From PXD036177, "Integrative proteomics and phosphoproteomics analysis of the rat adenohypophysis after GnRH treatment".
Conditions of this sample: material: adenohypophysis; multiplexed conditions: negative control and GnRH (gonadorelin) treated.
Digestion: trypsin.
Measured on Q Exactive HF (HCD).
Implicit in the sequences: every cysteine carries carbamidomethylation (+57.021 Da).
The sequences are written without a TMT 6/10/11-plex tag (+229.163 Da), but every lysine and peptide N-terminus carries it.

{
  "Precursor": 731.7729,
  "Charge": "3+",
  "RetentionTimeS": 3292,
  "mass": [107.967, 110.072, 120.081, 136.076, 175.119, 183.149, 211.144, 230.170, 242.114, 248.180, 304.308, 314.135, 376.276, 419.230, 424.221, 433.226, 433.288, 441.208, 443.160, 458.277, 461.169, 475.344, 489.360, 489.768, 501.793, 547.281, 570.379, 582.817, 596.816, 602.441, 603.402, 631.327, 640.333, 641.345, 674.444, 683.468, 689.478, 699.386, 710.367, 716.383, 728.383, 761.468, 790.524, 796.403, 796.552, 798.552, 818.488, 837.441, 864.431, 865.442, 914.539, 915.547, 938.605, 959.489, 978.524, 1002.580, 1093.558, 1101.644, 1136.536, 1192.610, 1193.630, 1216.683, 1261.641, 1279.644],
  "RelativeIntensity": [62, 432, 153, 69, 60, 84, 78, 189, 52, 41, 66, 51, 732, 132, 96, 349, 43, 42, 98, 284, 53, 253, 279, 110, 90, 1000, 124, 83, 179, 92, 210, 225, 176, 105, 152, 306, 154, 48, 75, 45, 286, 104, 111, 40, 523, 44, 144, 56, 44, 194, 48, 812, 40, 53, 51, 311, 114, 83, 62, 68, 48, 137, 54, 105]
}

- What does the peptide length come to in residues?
  Peptide length = 15 residues.

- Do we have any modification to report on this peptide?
  Yes, specifically oxidation on M9.

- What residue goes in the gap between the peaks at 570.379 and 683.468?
  A gap of 113.089 fits leucine or isoleucine (L/I), residue mass 113.084.

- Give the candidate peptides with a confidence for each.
  * VLQIIPESM[Oxidation]FTSLLK (prob. 0.99)

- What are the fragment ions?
  376.276 y1; 796.552 b5; 683.468 b4; 489.360 y2; 230.170 tag ion; 689.478 y4; 120.081 Imm-F; 570.379 b3; 790.524 y5; 602.441 y3; 461.169 internal PESM[Oxidation]; 314.135 internal PES; 699.386 y10 2+
Probable co-eluting peptide: TYFSHIDVSPGSAQVK/3 at m/z 732.07, with 475.344 y2; 603.402 y3; 674.444 y4; 728.383 b4; 761.468 y5; 865.442 b5; 915.547 y7; 978.524 b6; 1002.580 y8; 1093.558 b7; 1101.644 y9